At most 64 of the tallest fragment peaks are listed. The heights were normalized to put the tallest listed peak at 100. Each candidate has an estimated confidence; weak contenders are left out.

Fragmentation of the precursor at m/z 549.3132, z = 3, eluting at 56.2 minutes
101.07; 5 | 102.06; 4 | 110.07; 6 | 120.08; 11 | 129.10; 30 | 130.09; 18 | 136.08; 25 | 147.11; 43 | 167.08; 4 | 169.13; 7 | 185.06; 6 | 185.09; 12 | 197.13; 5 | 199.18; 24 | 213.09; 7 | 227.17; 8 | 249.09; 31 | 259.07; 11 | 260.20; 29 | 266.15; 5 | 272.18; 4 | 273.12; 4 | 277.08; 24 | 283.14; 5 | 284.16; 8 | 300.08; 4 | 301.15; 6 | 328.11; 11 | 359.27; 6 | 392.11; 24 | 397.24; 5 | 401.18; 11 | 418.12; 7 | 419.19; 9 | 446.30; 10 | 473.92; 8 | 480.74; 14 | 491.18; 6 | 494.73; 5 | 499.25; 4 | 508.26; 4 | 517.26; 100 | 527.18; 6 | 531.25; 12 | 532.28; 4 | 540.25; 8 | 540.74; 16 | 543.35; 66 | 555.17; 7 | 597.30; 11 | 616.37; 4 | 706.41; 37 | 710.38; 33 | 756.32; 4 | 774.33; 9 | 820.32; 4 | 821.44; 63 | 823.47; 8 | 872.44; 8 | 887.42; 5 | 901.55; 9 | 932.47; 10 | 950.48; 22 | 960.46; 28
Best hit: IIPEQNKIIGYTTR
Assignment confidence: probable
Molecular formula: C74H124N20O22
Error: -1.3 ppm
Explained intensity: 13%
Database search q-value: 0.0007
Neutral mass: 1644.918 Da
Explained peaks:
101.07	imm Q
102.06	imm E
136.08	imm Y
199.18	a2
227.17	b2
473.92	y12 3+
597.30	y5
710.38	y6
823.47	b7
Probable second peptide in the scan: M[Oxidation]EDYPSVLK (2+), giving y1 147.11, y2 260.20, b2 277.08, y3 359.27, b3 392.11, y4 446.30, y5 543.35, b4 555.17, y6 706.41, y7 821.44, y8 950.48

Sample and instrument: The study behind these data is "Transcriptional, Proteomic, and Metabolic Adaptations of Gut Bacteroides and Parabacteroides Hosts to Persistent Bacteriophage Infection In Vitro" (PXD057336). Digestion was done with trypsin. Instrument and fragmentation method: Orbitrap Exploris 480, HCD.